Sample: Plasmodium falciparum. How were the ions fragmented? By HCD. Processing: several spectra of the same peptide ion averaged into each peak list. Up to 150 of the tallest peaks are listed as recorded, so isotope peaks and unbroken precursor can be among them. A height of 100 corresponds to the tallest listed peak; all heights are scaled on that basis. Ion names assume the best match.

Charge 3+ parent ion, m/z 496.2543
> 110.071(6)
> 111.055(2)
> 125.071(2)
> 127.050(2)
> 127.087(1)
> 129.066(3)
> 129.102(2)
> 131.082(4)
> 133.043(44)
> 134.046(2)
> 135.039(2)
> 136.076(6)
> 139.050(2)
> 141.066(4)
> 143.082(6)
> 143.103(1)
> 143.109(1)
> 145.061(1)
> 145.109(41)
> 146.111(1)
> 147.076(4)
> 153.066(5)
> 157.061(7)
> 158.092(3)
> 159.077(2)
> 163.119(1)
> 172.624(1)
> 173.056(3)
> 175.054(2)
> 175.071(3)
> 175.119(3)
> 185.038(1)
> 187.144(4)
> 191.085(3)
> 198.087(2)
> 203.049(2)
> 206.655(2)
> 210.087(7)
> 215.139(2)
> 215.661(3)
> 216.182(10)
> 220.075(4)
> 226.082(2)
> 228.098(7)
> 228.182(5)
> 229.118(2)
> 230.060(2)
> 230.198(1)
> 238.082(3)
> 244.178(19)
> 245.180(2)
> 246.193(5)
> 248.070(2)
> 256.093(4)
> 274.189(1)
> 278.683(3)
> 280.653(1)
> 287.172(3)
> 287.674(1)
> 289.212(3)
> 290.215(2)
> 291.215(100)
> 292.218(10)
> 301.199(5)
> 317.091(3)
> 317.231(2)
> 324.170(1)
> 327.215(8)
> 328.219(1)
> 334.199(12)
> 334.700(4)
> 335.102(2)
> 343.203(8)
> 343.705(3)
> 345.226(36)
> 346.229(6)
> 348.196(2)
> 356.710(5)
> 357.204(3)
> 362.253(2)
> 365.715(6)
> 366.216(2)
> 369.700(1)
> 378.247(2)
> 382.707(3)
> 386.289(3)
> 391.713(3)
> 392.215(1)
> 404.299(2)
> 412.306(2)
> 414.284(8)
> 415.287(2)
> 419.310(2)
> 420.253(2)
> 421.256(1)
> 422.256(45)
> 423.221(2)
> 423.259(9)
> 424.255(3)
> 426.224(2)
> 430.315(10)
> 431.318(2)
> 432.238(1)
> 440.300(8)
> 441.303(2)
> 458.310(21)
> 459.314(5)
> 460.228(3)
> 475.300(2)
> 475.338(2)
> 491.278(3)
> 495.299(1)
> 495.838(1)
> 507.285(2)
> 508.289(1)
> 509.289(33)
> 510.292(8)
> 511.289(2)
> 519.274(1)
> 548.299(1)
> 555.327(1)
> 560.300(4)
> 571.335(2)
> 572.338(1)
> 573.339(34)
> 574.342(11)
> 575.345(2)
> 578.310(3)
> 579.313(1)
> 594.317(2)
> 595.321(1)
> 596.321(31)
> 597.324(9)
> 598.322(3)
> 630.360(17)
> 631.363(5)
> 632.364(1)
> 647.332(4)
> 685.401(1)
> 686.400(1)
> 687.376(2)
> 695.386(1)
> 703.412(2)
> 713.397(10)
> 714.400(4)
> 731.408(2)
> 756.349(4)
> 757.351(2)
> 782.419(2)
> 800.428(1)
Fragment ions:
int(GT-CO) 131.082
immonium C(cam) 133.043
immonium C(cam) iso1 134.046
int(GT-H2O) 141.066
int(DG-CO) 145.061
intact tag 145.109
intact tag iso1 146.111
int(SS-CO) 147.076
int(SS-H2O) 157.061
int(GT) 159.077
int(DG) 173.056
int(SS) 175.071
int(TI-CO) 187.144
int(TI) 215.139
a1 216.182
int(C[+57.0215]S-CO) 220.075
int(ID) 229.118
int(C[+57.0215]S-H2O) 230.060
b1 244.178
b1 iso1 245.180
int(C[+57.0215]S) 248.070
y1-NH3 274.189
y1 291.215
y1 iso1 292.218
int(C[+57.0215]SS-H2O) 317.091
a2 317.231
b2-H2O 327.215
b2-H2O iso1 328.219
int(C[+57.0215]SS) 335.102
b2 345.226
b2 iso1 346.229
y2 422.256
y2 iso1 423.259
y2 iso2 424.255
a3 430.315
a3 iso1 431.318
b3-H2O 440.300
b3-H2O iso1 441.303
b3 458.310
b3 iso1 459.314
y3-H2O 491.278
y3 509.289
y3 iso1 510.292
y3 iso2 511.289
b4-H2O 555.327
b4 573.339
b4 iso1 574.342
b4 iso2 575.345
y4-H2O 578.310
y4-H2O iso1 579.313
y4 596.321
y4 iso1 597.324
y4 iso2 598.322
b5 630.360
b5 iso1 631.363
b5 iso2 632.364
a6 703.412
b6-H2O 713.397
b6-H2O iso1 714.400
b6 731.408
y5 756.349
y5 iso1 757.351
Suggested sequence: [+144.1021]-VTIDGTC[+57.0215]SSMK[+144.1021]
Confidence: 0.99
Mods: an iTRAQ 4-plex tag on the N-terminus, carbamidomethylation on C7 and an iTRAQ 4-plex tag on K11
Molecular formula: C55[13C]6H107N15[15N]2O21S2
Matched intensity: 72%
Order taken from the database: none